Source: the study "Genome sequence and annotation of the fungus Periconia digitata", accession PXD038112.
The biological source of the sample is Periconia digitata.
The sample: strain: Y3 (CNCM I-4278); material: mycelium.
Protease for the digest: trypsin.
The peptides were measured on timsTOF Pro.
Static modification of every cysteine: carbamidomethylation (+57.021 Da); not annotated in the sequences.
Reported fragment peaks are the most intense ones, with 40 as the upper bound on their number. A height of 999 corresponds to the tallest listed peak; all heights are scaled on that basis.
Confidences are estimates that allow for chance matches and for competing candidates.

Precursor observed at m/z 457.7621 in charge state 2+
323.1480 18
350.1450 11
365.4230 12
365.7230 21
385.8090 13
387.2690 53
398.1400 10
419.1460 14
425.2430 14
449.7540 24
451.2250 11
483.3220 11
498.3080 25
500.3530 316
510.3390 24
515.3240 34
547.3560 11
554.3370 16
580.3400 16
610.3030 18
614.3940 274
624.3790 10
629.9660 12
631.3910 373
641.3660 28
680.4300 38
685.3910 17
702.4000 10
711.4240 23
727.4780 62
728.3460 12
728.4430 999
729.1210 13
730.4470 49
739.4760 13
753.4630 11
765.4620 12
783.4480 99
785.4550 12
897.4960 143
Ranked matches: {"WPMIVLR": 0.95}
Modifications: none
Elemental formula: C44H71N11O8S
Theoretical neutral mass: 913.5208 Da
Precursor mass error: -12.2 ppm
Backbone bonds with an ion: 4 of 6
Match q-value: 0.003
Taxon: Periconia digitata
Neutral mass: 913.510 Da
Matched peaks: y3 at 387.2690 | y4-NH3 at 483.3220 | y4 at 500.3530 | int PMIVL at 554.3370 | y5 at 631.3910 | y6-NH3 at 711.4240 | y6 at 728.4430